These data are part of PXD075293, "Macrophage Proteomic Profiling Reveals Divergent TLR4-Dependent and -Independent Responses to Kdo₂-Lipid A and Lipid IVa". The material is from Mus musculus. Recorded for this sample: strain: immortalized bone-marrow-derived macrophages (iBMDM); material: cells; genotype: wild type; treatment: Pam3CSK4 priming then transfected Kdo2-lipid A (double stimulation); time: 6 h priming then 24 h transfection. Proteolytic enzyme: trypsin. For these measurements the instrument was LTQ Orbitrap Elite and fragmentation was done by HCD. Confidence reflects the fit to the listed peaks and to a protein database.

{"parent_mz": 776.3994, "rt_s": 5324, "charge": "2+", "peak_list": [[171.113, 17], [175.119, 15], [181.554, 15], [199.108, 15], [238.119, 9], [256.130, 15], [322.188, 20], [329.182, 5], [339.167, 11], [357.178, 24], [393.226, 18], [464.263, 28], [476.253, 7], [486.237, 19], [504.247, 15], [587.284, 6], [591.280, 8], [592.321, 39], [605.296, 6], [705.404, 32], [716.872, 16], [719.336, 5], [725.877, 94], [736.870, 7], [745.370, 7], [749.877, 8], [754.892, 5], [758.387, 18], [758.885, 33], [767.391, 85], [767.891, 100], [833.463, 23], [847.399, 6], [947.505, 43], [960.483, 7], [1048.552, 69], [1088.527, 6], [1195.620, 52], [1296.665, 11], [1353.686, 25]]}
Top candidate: TPGTFTNQIQAAFR
Confidence: confident, 99%
Modified residues: none | Precursor mass error: +0.1 ppm | Intensity explained: 89% | From protein: Small ribosomal subunit protein uS2 (Rpsa, P14206) | Protein's organism: Mus musculus
Marked peaks:
ion	m/z
a2	171.113
y1	175.119
b2	199.108
b3-H2O	238.119
b3	256.130
y2	322.188
a4	329.182
b4-H2O	339.167
b4	357.178
y3	393.226
y4	464.263
a5	476.253
b5-H2O	486.237
b5	504.247
b6-H2O	587.284
y5	592.321
b6	605.296
y6	705.404
y13-H2O²⁺	716.872
b7	719.336
y13²⁺	725.877
parent-H2O²⁺	767.391
parent-NH3²⁺	767.891
y7	833.463
b8	847.399
y8	947.505
b9	960.483
y9	1048.552
b10	1088.527
y10	1195.620
y11	1296.665
y12	1353.686